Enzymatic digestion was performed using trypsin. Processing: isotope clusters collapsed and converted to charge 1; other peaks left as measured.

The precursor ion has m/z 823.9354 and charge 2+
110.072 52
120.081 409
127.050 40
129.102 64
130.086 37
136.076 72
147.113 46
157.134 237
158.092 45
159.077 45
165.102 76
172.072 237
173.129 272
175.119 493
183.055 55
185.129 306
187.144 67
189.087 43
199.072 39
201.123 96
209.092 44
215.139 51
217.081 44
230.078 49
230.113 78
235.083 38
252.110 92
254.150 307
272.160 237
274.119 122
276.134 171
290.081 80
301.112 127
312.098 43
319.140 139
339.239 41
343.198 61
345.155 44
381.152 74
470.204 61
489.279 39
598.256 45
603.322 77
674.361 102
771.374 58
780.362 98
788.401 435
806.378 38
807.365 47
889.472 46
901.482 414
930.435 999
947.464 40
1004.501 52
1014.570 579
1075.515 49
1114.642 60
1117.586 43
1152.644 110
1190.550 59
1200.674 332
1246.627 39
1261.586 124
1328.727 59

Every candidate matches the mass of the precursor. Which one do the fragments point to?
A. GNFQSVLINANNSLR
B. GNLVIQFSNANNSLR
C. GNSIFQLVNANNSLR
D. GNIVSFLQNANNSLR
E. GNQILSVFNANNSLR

A; GNFQSVLINANNSLR. Matched b and y fragment ions: 11 for A, 6 for B, 6 for C, 6 for D and 6 for E.

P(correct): 99%
Explained peaks:
m/z 120.081: immonium F
m/z 158.092: y1-NH3
m/z 172.072: b2
m/z 175.119: y1
m/z 319.140: b3
m/z 489.279: y4
m/z 603.322: y5
m/z 674.361: y6
m/z 771.374: y7-NH3
m/z 788.401: y7
m/z 901.482: y8
m/z 1014.570: y9
m/z 1200.674: y11
m/z 1328.727: y12